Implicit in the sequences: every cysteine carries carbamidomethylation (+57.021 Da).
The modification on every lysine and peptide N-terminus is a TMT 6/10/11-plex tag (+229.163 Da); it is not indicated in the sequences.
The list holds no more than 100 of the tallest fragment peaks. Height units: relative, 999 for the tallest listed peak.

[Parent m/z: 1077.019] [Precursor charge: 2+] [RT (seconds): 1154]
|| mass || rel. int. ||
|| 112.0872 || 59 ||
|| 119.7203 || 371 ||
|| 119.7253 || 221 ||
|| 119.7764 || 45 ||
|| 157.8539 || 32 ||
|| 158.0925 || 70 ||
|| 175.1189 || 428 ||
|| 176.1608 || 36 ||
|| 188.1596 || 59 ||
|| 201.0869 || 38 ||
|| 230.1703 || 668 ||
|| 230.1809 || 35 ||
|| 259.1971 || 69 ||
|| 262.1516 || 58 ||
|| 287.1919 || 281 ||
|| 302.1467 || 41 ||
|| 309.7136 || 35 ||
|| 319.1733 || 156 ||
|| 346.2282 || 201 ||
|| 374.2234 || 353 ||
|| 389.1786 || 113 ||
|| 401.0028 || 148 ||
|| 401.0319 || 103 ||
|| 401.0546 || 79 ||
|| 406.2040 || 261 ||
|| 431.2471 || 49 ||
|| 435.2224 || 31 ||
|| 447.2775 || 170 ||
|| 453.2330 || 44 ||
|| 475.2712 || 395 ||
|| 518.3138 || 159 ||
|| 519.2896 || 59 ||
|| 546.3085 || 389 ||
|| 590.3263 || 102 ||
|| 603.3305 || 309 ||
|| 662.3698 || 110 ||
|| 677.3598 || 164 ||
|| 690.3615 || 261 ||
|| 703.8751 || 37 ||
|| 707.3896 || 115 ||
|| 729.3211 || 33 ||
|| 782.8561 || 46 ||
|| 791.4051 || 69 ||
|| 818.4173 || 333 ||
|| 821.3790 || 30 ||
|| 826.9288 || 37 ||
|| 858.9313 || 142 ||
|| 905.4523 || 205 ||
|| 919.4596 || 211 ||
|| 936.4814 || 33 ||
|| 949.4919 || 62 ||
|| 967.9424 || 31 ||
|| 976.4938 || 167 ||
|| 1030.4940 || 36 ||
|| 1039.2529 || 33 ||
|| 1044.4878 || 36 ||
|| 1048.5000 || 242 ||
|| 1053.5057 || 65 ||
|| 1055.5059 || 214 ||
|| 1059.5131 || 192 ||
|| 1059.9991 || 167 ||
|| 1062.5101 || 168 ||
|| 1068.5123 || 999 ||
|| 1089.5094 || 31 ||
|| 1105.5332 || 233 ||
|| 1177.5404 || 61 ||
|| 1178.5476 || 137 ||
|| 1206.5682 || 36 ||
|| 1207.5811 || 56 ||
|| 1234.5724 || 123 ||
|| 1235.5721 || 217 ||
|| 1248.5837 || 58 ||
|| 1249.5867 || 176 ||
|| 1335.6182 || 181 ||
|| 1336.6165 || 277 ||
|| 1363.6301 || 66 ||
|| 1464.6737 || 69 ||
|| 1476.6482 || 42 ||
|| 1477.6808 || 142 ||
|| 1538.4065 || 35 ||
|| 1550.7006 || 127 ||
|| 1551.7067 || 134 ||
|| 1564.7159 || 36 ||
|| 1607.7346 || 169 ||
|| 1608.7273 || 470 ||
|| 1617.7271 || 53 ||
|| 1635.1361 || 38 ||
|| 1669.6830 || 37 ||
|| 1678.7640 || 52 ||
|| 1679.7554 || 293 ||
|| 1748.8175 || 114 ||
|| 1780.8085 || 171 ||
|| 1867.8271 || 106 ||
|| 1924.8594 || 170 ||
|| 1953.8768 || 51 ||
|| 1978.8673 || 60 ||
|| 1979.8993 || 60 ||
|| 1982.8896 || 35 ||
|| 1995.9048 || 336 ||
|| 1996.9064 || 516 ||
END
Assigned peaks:
175.1189  y1
262.1516  y2
319.1733  y3
406.2040  y4
519.2896  y5
590.3263  y6
677.3598  y7
791.4051  y8
919.4596  y9
1048.5000  y10
1177.5404  y11
1248.5837  y12
1335.6182  y13
1550.7006  y15
1607.7346  y16
1678.7640  y17
287.1919  b1
374.2234  b2
475.2712  b3
546.3085  b4
603.3305  b5
690.3615  b6
818.4173  b7
905.4523  b8
976.4938  b9
1105.5332  b10
1234.5724  b11
158.0925  y1-NH3
302.1467  y3-NH3
389.1786  y4-NH3
1030.4940  y10-H2O
1617.7271  b15-NH3
259.1971  a1
346.2282  a2
447.2775  a3
518.3138  a4
662.3698  a6
1068.5123  p-NH3(2+)
201.0869  int(AE)
112.0872  R-NH3 immonium
230.1703  tag ion
1336.6165  y13 iso1
1551.7067  y15 iso1
Match: GSTAGSQSAEEQNSALSGSR (prob. 0.99)
Mods: only the fixed ones
Monoisotopic mass: 2152.0195 Da
Intensity explained: 58%
Bond coverage: 19 of 19
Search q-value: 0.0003
Measured neutral mass: 2152.023 Da
Order not fixed by the main ion series: none

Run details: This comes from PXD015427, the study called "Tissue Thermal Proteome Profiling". Species sampled: Rattus norvegicus. The sample was digested using trypsin. For these measurements the instrument was Q Exactive and fragmentation was done by HCD.